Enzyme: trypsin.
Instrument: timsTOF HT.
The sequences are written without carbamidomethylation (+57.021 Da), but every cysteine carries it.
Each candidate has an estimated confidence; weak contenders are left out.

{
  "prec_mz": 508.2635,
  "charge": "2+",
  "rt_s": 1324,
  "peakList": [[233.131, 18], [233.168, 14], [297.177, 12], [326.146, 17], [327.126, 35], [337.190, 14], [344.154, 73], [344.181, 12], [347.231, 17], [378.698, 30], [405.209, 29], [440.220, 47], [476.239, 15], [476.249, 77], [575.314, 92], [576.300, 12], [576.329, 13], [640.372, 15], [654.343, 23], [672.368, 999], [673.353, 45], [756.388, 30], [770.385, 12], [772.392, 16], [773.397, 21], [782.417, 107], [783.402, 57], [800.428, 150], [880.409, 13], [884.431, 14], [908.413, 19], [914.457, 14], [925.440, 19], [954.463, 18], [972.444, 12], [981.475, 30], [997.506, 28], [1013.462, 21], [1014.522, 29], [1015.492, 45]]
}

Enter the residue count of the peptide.
9 residues in total.

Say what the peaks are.
405.209 y3+, 476.249 y4+, 575.314 y5+, 672.368 y6+, 800.428 y7+, 914.457 y8+, 344.154 b3+, 782.417 y7-H2O+, 783.402 y7-NH3+, 326.146 b3-H2O+, 327.126 b3-NH3+

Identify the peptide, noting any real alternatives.
1. TNQPVATER (confidence 0.99)

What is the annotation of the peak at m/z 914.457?
That peak, m/z 914.457, is y8+: the last 8 residues (NQPVATER), charge 1+.

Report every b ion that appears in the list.
b3.